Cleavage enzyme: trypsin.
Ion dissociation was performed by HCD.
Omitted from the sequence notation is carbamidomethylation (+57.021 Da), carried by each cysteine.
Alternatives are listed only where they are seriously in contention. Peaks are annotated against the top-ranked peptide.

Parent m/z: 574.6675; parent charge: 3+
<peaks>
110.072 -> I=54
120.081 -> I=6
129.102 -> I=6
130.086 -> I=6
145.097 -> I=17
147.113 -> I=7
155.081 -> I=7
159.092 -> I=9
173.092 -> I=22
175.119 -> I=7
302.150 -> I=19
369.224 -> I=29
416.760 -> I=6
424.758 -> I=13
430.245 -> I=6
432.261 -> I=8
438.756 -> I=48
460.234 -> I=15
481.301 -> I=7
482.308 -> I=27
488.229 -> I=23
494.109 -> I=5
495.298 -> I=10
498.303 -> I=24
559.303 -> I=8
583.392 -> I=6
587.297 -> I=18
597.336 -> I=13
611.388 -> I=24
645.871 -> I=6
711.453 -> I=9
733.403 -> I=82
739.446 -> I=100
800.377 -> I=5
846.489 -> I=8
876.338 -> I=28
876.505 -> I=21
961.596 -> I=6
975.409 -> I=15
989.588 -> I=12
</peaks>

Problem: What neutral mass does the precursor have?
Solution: Applying (m/z − 1.00728) × 3 yields 1720.981 Da.

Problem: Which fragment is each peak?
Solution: 110.07 [imm. H], 120.08 [imm. F], 129.10 [y1-H2O], 130.09 [y1-NH3], 147.11 [y1], 155.08 [int. PG], 159.09 [imm. W], 302.15 [int. PGF], 430.25 [b7-NH3²⁺], 432.26 [y3], 438.76 [b7²⁺], 488.23 [int. PGFW], 495.30 [b8²⁺], 498.30 [b4], 583.39 [a5], 587.30 [int. PGFWV], 611.39 [b5], 645.87 [b11²⁺], 711.45 [a6], 733.40 [y6], 739.45 [b6], 846.49 [y7], 876.51 [b7], 961.60 [a8], 989.59 [b8]

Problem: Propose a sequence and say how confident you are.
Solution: RDLIIQHIPGFWVK 0.99

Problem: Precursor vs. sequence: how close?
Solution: m/z calculated: 574.6665. Resulting error: +1.7 ppm.

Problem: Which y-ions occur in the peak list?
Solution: y1, y3, y6 and y7.

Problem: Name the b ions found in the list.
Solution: b4, b5, b6, b7, b8 and b11.

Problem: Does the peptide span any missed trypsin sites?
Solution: The peptide has 1, after R1.